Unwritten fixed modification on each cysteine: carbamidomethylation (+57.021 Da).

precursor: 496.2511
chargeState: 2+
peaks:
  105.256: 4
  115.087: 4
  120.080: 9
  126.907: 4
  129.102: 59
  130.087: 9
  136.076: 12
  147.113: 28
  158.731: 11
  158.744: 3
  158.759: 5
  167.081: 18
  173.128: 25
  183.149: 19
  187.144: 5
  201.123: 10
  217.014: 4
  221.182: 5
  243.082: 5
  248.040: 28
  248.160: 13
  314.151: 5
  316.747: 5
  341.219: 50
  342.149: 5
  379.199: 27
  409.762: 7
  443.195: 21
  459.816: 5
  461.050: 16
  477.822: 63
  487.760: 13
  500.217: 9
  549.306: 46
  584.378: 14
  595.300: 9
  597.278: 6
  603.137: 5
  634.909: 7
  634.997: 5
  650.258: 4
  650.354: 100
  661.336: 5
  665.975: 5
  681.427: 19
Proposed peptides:
1) [-17.0265]-QMVTGLMTK (99%)
Calculated mass: 990.4878 Da | Precursor error: -0.2 ppm | Matched intensity: 45% | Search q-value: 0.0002 | Protein: Mitoguardin 2 (MIGA2, Q7L4E1) | Residues whose order the peaks leave open: Q1-M2
Identified fragments:
  129.102 y(1)-H2O
  130.087 y(1)-NH3
  147.113 y(1)
  243.082 b(2)
  248.160 y(2)
  314.151 a(3)
  342.149 b(3)
  379.199 y(3)
  443.195 b(4)
  500.217 b(5)
  549.306 y(5)
  650.354 y(6)

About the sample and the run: The sample material stems from Homo sapiens. Conditions of this sample: strain: HCT116; material: cells; treatment: DSP crosslinking; extract: immunoprecipitation, on-bead tryptic digest. Protein cleavage by trypsin. These spectra were measured on Q Exactive Plus. Fragment m/z values are singly charged equivalents where a charge could be assigned, and as recorded otherwise.